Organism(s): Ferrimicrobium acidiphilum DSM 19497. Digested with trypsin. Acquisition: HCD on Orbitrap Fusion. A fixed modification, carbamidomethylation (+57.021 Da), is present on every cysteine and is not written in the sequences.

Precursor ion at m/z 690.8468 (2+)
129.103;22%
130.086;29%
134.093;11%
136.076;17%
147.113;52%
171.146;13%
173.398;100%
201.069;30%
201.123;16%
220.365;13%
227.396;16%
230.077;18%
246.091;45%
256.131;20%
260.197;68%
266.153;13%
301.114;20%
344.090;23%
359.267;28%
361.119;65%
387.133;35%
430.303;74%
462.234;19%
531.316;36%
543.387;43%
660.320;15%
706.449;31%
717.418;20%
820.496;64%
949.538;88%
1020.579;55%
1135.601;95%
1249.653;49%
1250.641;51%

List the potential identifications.
MNDAQ[+0.9840]NYIAVIK
Confidence: confident
Competing matches: -

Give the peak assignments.
y1-18 129.103
y1-17 130.086
Y immonium 136.076
y1 147.113
internal-ND 230.077
b2 246.091
y2 260.197
internal-NDA 301.114
b3-17 344.090
y3 359.267
b3 361.119
y4 430.303
internal-NYIA 462.234
y5 543.387
y6 706.449
y7 820.496
y8 949.538
y9 1020.579
y10 1135.601
y11 1249.653

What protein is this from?
Cell division protein FtsZ (ftsZ, A0A0D8FTN2), residues 1 to 12.

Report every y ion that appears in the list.
y1, y2, y3, y4, y5, y6, y7, y8, y9, y10 and y11.

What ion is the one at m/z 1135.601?
The ion at m/z 1135.601 is y10, corresponding to the last 10 residues (DAQNYIAVIK), charge 1+.

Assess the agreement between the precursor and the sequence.
Taking 690.8450 as the calculated m/z, the error equals +2.6 ppm.